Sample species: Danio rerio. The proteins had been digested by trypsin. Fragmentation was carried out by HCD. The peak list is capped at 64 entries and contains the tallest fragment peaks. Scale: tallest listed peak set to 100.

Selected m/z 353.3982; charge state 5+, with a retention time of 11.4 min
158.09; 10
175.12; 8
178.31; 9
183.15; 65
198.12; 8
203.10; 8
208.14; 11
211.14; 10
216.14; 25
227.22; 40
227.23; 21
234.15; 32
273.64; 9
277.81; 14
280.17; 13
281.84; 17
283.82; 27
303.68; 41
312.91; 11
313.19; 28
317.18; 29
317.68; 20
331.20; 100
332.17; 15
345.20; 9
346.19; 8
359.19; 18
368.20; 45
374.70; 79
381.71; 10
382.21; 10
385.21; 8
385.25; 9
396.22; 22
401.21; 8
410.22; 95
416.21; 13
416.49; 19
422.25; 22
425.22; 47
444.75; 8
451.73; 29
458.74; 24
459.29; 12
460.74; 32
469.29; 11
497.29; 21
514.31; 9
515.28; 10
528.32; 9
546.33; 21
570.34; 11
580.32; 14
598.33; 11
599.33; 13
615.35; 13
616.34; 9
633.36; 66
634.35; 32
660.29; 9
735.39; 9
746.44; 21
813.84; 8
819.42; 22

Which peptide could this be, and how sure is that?
TGSRPVHNAPISSKPSK
Est. probability: 99%

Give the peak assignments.
  234.15 y2
  331.20 y3
  459.29 y4
  546.33 y5
  633.36 y6
  317.18 y6++
  746.44 y7
  422.25 y8++
  281.84 y8+++
  598.33 b6
  735.39 b7
  368.20 b7++
  425.22 b8++
  283.82 b8+++
  460.74 b9++
  216.14 y2-H2O
  313.19 y3-H2O
  528.32 y5-H2O
  615.35 y6-H2O
  616.34 y6-NH3
  580.32 b6-H2O
  359.19 b7-H2O++
  416.21 b8-H2O++
  451.73 b9-H2O++
  570.34 a6
  183.15 int. PI-CO
  211.14 int. PI
  385.21 int. PISS

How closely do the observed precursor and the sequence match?
Error in ppm: +3.4 (calculated m/z 353.3970).

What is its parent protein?
Uncharacterized protein LOC751595 precursor (zgc:152652, F1QQK6), residues 262 to 278.

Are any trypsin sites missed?
No, none.